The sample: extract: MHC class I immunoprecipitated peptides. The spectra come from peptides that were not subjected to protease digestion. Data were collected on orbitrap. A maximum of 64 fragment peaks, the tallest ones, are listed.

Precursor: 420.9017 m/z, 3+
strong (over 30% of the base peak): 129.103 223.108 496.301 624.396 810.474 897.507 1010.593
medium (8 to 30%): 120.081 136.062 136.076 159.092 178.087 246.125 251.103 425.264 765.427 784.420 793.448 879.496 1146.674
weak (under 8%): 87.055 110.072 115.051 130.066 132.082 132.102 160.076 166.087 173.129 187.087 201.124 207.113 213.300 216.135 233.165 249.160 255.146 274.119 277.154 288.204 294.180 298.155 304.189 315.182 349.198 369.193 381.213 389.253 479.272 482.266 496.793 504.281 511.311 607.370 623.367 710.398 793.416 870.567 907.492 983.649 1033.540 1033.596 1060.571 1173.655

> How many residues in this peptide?
Residues: 10.

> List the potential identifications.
{"SYLSWKAHRL": "firm"}

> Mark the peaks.
a2 223.108
y7 897.507
y4 496.301
y8 1010.593
y5 624.396
y6 810.474
imm(Y) 136.076
imm(W) 159.092
y3 425.264
b2 251.103
y7-H2O 879.496
int. SW-CO 246.125
y6-NH3 793.448
y9 1173.655
int. YL-CO 249.160
int. LS-CO 173.129
int. SW 274.119
y8-H2O^2+ 496.793
imm(H) 110.072
y2 288.204
int. WK 315.182
int. LS 201.124
y1 132.102
int. YL 277.154
y5-NH3 607.370
y5-NH3^2+ 304.189
y4-NH3 479.272

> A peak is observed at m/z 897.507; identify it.
The signal at m/z 897.507 corresponds to y7, namely the last 7 residues (SWKAHRL), charge 1+.

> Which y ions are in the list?
y1, y2, y3, y4, y5, y6, y7, y8 and y9.

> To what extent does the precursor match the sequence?
+4.6 ppm, based on a calculated m/z of 420.8998.

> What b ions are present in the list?
b2.